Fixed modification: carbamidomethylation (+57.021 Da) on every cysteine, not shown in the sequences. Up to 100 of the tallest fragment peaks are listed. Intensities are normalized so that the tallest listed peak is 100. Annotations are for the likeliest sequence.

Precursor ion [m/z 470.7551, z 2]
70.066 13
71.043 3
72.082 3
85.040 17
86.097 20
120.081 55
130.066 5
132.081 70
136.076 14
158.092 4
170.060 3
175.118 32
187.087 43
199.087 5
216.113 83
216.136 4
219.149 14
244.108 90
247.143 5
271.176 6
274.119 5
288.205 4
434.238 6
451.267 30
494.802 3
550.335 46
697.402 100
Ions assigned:
175.118,y1 +R
288.205,y2 +L
451.267,y3 +Y
550.335,y4 +V
697.402,y5 +F
244.108,b2 +GW
158.092,y1-NH3
271.176,y2-NH3
434.238,y3-NH3
216.113,a2
219.149,int FV-CO
247.143,int FV
72.082,immonium V
86.097,immonium L/I
120.081,immonium F
136.076,immonium Y
Rank 1: GWFVYLR
Assignment confidence: confident, 99%
Modifications: none | Precursor error: -1.1 ppm | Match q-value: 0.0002

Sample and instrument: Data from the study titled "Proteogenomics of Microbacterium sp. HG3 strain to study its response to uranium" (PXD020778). Biological source: Microbacterium sp. Experimental condition: strain: HG3. Protease: trypsin. MS instrument: Q Exactive HF.